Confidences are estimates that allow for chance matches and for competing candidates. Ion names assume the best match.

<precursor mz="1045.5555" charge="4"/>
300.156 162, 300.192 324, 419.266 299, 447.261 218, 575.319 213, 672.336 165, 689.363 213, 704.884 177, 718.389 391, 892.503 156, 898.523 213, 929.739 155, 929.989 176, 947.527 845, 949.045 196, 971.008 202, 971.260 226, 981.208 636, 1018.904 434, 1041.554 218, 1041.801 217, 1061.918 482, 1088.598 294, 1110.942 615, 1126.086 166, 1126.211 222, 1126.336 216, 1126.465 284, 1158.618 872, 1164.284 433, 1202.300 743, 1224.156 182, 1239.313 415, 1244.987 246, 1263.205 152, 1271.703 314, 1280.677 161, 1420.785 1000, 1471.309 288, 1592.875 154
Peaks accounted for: 718.389 (y6); 1158.618 (y10); 1271.703 (y11); 704.884 (y12²⁺); 1263.205 (y22²⁺); 1420.785 (y25²⁺); 947.527 (y25³⁺); 1471.309 (y26²⁺); 981.208 (y26³⁺); 1018.904 (y27³⁺); 1061.918 (y28³⁺); 1110.942 (y29³⁺); 1164.284 (y30³⁺); 1202.300 (y31³⁺); 1244.987 (y32³⁺); 300.192 (b3); 447.261 (b4); 575.319 (b5); 689.363 (b6); 672.336 (b6-NH3); 419.266 (a4); 300.156 (internal-PTT)
Possible sequences:
1. VSLFQNC[+57.0215]FELTPAFSQLTARPLHLHIIPTEPFPTTR	90%
Intensity explained: 71%
Cleavages seen: 14 of 35
Protein: RNA helicase aquarius (AQR, O60306)
Position in protein: 1307-1342
Neutral mass: 4178.193 Da

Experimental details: The biological material was derived from Homo sapiens. Sample details: strain: HEK293T; material: cells; treatment: MAGED2 R446C bait; genotype: MAGED2 R446C. Cleavage enzyme: trypsin. Spectra were acquired by HCD fragmentation.